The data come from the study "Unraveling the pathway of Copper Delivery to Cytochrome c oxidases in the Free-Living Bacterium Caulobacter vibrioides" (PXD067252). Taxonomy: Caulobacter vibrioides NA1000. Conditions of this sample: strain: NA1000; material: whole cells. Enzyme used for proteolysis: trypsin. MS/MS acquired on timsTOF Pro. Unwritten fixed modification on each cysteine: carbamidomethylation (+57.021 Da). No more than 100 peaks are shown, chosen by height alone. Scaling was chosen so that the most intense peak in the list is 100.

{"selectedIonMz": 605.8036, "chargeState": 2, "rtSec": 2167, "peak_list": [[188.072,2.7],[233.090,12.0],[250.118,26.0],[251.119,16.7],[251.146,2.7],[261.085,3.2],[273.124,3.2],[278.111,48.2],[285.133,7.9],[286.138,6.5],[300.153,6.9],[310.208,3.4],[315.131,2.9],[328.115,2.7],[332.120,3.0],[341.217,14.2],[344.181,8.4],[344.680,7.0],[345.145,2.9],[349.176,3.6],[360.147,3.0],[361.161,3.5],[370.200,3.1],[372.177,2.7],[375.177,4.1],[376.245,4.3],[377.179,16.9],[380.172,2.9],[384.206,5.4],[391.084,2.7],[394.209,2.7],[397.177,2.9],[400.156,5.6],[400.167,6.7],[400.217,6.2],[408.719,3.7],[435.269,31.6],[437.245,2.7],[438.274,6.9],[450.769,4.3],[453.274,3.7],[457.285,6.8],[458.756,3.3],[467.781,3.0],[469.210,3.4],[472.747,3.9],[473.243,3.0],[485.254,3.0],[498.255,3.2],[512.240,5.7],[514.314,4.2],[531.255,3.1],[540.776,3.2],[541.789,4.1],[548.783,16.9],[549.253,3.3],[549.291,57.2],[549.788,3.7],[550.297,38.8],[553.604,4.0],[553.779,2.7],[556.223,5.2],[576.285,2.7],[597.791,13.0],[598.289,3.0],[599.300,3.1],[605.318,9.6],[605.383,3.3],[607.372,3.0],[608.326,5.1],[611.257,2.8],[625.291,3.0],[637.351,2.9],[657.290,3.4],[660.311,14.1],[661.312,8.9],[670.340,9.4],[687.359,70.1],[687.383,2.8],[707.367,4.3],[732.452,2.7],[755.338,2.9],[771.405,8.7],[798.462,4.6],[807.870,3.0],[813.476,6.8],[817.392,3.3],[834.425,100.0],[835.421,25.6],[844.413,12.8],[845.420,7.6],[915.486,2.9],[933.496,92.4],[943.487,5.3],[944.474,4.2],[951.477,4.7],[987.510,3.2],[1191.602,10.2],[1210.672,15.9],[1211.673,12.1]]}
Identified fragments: y3+ +FLR at 435.27; y5+ +HD at 687.36; y5++ at 344.18; y6+ +F at 834.43; y7+ +V at 933.50; y8++ +Y at 548.78; b2+ +NY at 278.11; b3+ +V at 377.18; y5-NH3+ at 670.34; y6-NH3+ at 817.39; y6-H2O++ at 408.72; y7-H2O+ at 915.49; b2-NH3+ at 261.09; b3-NH3+ at 360.15; a2+ at 250.12; int. FH at 285.13; y5++ isotope at 344.68; y6+ isotope at 835.42
Assignment: NYVFHDFLR
Probability correct: 99%
PTMs: none
Chemical formula: C58H79N15O14
Calculated mass: 1209.5931 Da
Matched intensity: 48%
Bond coverage: 5 of 8
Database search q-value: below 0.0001
Source protein: Lipopolysaccharide biosynthesis protein (CCNA_00667, A0A0H3C6B7)
Protein positions: 208-216
Organism: Caulobacter vibrioides
Measured neutral mass: 1209.593 Da